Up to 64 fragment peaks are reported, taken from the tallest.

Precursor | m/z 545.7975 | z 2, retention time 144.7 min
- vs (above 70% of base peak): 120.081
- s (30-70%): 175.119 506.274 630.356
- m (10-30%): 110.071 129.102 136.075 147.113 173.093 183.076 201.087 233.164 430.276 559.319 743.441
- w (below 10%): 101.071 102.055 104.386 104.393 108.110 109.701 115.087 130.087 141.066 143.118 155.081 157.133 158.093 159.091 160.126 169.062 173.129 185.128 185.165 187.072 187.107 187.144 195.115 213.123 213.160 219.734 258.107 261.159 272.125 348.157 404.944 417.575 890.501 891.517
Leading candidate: EAFIAEAIAR
ID confidence: high
PTMs: none
Molecular formula: C49H79N13O15
Calculated monoisotopic mass: 1089.5819 Da
Source protein: GTP pyrophosphokinase (L490_3554, A0ABR4RIX5)
Residues: 233-242
Species: Bordetella bronchiseptica
Measured neutral mass: 1089.580 Da
Peaks accounted for:
102.055,a1
120.081,Imm-F
157.133,internal-IA-CO
158.093,y1-NH3
173.093,a2
175.119,y1
183.076,b2-H2O
185.128,internal-IA
201.087,b2
233.164,internal-FI-CO
261.159,internal-FI
272.125,internal-AEA
348.157,b3
430.276,y4
559.319,y5
630.356,y6
743.441,y7
890.501,y8

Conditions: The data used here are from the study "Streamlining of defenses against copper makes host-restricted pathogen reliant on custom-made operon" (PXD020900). Organism of origin: Bordetella bronchiseptica. Sample details: material: cells; medium: Stainer-Scholte medium. Protein cleavage by trypsin. The spectra were recorded on Q Exactive.